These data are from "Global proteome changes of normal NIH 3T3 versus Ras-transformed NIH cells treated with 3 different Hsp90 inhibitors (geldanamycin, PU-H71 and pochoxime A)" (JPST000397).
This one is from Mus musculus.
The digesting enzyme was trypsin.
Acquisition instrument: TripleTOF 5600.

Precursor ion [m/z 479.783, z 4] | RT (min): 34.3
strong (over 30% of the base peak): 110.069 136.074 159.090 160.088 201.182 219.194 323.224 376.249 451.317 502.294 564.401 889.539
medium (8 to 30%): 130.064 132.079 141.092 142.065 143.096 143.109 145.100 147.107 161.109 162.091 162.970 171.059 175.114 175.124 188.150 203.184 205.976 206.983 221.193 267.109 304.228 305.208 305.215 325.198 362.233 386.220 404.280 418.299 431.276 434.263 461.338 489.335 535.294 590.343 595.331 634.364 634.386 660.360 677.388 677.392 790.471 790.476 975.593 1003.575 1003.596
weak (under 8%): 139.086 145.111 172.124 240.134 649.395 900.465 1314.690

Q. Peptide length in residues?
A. The peptide is 10 residues long.

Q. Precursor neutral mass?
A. In daltons, 1915.103, from (m/z − 1.00728) × 4.

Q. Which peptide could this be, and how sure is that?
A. {"(+304.21)-RSELVNWYLK(+304.21)": "confident"}

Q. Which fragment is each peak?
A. {"y1": 451.32, "y2": 564.40, "b3": 677.39, "b4": 790.47, "b5": 889.54, "b6": 1003.58, "b6 2+": 502.29, "b7 2+": 595.33, "b3-NH3": 660.36, "a3": 649.40, "a6": 975.59, "imm Y": 136.07, "imm W": 159.09, "intact tag": 305.22}

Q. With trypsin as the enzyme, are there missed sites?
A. 1 skipped, after R1.

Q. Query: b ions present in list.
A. b3, b4, b5, b6 and b7.

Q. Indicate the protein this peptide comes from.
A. DNA replication licensing factor MCM6 (Mcm6, P97311), residues 745 to 754.

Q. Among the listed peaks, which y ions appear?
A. y1 and y2.